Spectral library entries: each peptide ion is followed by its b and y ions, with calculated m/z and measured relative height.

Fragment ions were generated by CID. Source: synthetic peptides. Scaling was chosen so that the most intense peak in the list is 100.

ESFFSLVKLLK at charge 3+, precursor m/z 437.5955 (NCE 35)
251.192	15	y4^2
260.197	2	y2
300.726	7	y5^2
357.268	9	y6^2
373.281	3	y3
400.784	100	y7^2
474.318	60	y8^2
547.852	15	y9^2
600.444	1	y5

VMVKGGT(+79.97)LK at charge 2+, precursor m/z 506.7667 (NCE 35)
231.116	2	b2
260.197	1	y2
391.712	2	y7^2
457.232	100	y8^2
458.280	25	b4
498.232	5	y4
555.254	2	y5
683.349	1	y6
782.417	3	y7

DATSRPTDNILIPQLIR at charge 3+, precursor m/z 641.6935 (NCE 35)
288.119	3	b3
313.703	18	y5^2
370.245	5	y6^2
375.151	2	b4
401.287	3	y3
426.787	4	y7^2
479.715	3	b9^2
529.346	2	y4
531.252	3	b5
536.257	51	b10^2
592.799	38	b11^2
626.398	100	y5
628.305	1	b6
649.341	5	b12^2
696.914	1	y12^2
729.353	2	b7
739.482	24	y6
818.481	7	y14^2
852.567	36	y7
869.005	3	y15^2
874.981	6	b16^2
958.422	5	b9
1071.506	9	b10
1184.591	10	b11
1297.675	7	b12

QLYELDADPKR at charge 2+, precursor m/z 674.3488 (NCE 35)
400.267	100	y3
405.213	5	b3
515.294	11	y4
553.777	16	y9^2
586.331	32	y5
587.293	11	b10^2
701.358	37	y6
762.367	11	b6
814.442	26	y7
943.484	21	y8
948.431	26	b8
1106.548	32	y9

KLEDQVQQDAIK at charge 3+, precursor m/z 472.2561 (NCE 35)
147.113	7	y1
242.186	17	b2
243.632	6	b4^2
260.197	9	y2
287.663	5	y5^2
307.661	10	b5^2
331.234	2	y3
351.693	52	y6^2
357.195	57	b6^2
371.229	37	b3
401.227	17	y7^2
421.224	53	b7^2
446.261	16	y4
465.256	2	y8^2
485.254	7	b8^2
486.256	4	b4
522.770	23	y9^2
542.767	7	b9^2
574.320	62	y5
578.286	23	b10^2
587.291	9	y10^2
614.314	100	b5
634.828	12	b11^2
643.833	6	y11^2
702.378	79	y6
713.383	32	b6
801.446	4	y7
841.441	5	b7